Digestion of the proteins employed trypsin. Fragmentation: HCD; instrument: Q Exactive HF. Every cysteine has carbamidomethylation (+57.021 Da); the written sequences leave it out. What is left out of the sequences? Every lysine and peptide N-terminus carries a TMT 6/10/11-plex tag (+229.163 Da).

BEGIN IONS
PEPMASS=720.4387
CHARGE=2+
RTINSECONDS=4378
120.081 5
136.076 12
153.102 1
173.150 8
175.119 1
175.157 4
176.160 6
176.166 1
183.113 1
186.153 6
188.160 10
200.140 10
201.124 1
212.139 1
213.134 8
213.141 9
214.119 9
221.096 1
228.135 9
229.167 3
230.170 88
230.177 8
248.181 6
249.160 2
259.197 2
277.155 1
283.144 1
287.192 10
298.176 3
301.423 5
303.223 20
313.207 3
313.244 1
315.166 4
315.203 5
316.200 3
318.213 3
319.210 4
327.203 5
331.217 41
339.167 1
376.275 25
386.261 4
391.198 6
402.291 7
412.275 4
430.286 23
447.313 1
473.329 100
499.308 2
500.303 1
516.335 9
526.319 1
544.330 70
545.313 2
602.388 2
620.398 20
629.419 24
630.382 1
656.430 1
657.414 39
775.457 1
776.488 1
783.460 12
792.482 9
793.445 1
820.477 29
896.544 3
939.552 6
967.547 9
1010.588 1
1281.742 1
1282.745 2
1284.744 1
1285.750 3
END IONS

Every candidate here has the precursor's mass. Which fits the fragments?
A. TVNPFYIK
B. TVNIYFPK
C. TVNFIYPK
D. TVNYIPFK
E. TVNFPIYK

It is B, TVNIYFPK.

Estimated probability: 99%
Fragment assignments: y1 376.28; y2 473.33; y3 620.40; y4 783.46; y5 896.54; y6 1010.59; b1 331.22; b2 430.29; b3 544.33; b4 657.41; b5 820.48; b6 967.55; y3-H2O 602.39; b2-H2O 412.28; b3-H2O 526.32; a1 303.22; a2 402.29; a3 516.34; a4 629.42; a5 792.48; a6 939.55; NI-CO internal 200.14; VN internal 214.12; NI internal 228.14; IY-CO internal 249.16; IY internal 277.16; VNI internal 327.20; NIY internal 391.20; Imm-F 120.08; Imm-Y 136.08; tag ion 230.17